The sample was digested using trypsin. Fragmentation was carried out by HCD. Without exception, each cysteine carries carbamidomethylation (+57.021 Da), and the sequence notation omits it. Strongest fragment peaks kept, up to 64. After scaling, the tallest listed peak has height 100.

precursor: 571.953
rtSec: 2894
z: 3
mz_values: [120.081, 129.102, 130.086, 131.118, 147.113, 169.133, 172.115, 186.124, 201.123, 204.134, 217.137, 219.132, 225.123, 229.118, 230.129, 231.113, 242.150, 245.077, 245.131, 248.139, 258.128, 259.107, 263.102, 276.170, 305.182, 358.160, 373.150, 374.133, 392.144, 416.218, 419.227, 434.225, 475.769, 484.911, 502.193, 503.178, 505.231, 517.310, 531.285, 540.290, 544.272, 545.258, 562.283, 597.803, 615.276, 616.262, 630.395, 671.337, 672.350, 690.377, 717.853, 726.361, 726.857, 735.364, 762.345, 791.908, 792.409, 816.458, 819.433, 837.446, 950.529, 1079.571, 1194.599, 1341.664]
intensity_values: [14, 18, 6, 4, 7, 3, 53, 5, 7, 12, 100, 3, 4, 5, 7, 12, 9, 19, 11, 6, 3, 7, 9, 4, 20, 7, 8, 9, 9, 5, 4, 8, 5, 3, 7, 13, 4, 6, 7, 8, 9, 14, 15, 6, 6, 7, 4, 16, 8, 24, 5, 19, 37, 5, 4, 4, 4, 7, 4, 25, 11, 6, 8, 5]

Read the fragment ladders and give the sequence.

Converting the precursor at m/z 571.953 (3+) to neutral mass gives 1712.837 Da.

y series, read from the C-terminus, starting from water plus a proton (19.018):
y1 147.113: +128.095 = K
y2 204.134: +57.021 = G
y3 305.182: +101.048 = T
y4 434.225: +129.043 = E
y5 562.283: +128.058 = Q
y6 690.377: +128.094 = K
y7 837.446: +147.069 = F
y8 950.529: +113.083 = L/I
y9 1079.571: +129.042 = E
y10 1194.599: +115.028 = D
y11 1341.664: +147.065 = F
Last y ion to MH+: 372.18 = unidentified residues

Sequence with mass gaps: (372.18 Da)FDELFKQETGK. Read L as L or I.

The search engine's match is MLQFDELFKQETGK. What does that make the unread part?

372.18 Da is MLQ, whose residues add up to 372.183.
The whole peptide comes to 1712.844 Da, against 1712.837 measured.

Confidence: 99%
Annotation:
217.14,a2
726.86,y12-NH3++
837.45,y7
690.38,y6
305.18,y3
245.08,int DE
726.36,y12-H2O++
129.10,y1-H2O
671.34,y11++
562.28,y5
545.26,y5-NH3
120.08,imm(F)
204.13,y2
245.13,b2
950.53,y8
242.15,int LQ
544.27,y5-H2O
263.10,int FD
374.13,int FDE-H2O
392.14,int FDE
540.29,y9++
434.23,y4
1194.60,y10
531.29,y9-H2O++
147.11,y1
358.16,int DEL
597.80,y10++
1079.57,y9
130.09,y1-NH3
517.31,int LFKQ
186.12,y2-H2O
416.22,y4-H2O
735.36,y12++
475.77,y8++
1341.66,y11
792.41,y13++ iso1
791.91,y13++
505.23,int FDEL
276.17,int FK
419.23,y7++
819.43,y7-H2O